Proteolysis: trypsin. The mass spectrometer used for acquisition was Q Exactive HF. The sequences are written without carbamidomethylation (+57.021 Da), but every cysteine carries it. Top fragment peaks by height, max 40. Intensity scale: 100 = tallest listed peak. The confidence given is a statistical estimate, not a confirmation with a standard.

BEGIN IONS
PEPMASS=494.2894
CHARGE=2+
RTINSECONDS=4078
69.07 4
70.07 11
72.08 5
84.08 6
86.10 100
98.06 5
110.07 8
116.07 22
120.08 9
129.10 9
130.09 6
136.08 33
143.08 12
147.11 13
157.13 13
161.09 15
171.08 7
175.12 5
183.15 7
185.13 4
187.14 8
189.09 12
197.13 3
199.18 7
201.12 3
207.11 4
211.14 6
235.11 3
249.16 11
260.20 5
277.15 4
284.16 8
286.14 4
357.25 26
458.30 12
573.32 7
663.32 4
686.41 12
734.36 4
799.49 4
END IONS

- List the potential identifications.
  1. STILDTPLK	0.99

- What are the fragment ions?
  {"70.07": "immonium P", "84.08": "immonium K-NH3", "86.10": "immonium L/I", "129.10": "y_1-H2O", "130.09": "y_1-NH3", "147.11": "y_1", "161.09": "a_2", "171.08": "b_2-H2O", "183.15": "int. PL-CO", "189.09": "b_2", "211.14": "int. PL", "260.20": "y_2", "284.16": "b_3-H2O", "357.25": "y_3", "458.30": "y_4", "573.32": "y_5", "686.41": "y_6", "799.49": "y_7"}

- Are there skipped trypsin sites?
  Zero missed sites.

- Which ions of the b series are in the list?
  b2.